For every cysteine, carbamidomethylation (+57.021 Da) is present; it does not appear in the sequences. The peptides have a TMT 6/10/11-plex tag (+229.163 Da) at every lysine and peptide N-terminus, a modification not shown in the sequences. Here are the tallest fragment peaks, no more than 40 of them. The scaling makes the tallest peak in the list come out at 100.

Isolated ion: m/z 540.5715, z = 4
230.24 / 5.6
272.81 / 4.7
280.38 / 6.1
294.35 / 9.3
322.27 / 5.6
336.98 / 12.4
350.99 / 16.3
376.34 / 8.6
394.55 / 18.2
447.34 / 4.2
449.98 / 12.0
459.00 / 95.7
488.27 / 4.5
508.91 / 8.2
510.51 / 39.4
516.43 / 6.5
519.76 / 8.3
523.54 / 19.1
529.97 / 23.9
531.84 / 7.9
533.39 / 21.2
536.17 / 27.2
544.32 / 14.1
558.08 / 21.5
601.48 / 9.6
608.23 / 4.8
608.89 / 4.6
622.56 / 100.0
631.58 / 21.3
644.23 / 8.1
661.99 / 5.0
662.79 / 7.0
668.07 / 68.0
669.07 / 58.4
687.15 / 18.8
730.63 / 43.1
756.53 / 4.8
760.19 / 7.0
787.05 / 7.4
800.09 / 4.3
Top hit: KLPTSEEERSPAK
Reliability: 99%
Modifications: only the fixed ones
Calculated mass: 2158.2566 Da
Error: +0.1 ppm
Bonds covered: 9 of 12
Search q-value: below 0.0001
Observed mass: 2158.257 Da
Order taken from the database: P3-E6
Peak identities:
622.56 → b7 2+
459.00 → y6 2+
730.63 → y11 2+
510.51 → b9 3+
536.17 → precursor-H2O 4+
558.08 → b6 2+
631.58 → y4 or y9 2+
523.54 → y7 2+
687.15 → b8 2+
394.55 → y5 2+
350.99 → b2 2+
544.32 → y3
449.98 → b4 2+ or y6-H2O 2+
294.35 → b1 2+
376.34 → y1
787.05 → y12 2+
272.81 → y3 2+
447.34 → y2

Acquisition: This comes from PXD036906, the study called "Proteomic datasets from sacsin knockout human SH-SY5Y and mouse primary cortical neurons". The sample material stems from Mus musculus. Proteolysis was carried out with trypsin. Fragmentation method: CID. Fragment m/z values are accurate only to about 0.5.